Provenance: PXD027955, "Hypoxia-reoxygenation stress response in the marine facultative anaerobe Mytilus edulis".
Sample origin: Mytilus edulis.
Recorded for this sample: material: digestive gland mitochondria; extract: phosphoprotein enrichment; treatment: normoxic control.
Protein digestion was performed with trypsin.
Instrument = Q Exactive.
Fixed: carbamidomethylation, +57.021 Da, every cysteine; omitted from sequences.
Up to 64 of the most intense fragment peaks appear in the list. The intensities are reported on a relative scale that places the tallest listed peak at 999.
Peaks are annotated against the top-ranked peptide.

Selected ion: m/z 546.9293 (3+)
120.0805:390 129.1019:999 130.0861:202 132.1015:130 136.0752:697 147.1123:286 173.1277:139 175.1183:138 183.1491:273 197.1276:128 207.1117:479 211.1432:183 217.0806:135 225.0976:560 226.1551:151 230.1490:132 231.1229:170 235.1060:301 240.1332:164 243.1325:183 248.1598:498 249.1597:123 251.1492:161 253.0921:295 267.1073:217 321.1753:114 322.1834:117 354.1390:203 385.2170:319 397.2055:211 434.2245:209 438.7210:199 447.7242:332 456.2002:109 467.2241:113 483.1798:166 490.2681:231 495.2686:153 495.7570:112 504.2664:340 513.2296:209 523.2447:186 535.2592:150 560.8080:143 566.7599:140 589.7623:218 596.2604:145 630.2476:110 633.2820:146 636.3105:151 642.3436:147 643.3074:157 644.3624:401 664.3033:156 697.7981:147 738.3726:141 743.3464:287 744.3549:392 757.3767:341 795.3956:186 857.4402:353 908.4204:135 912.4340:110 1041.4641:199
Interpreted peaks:
120.0805,imm. F
513.2296,y4
795.3956,y7
243.1325,y2-H2O
596.2604,b5
738.3726,y6
173.1277,a2
132.1015,y1
467.2241,b4
Match: ISHEEFTGPKHDEL
How sure: good, 90%
Error: -1.5 ppm; Intensity explained: 11%; Cleavages seen: 6 of 13; From protein: peptidylprolyl isomerase (MEDL_39664, A0A8S3T477); Position in protein: 155-168; Taxon: Mytilus edulis; Neutral mass: 1637.766 Da; Order taken from the database: I1-E4, F6-T7, P9-K10, H11-E13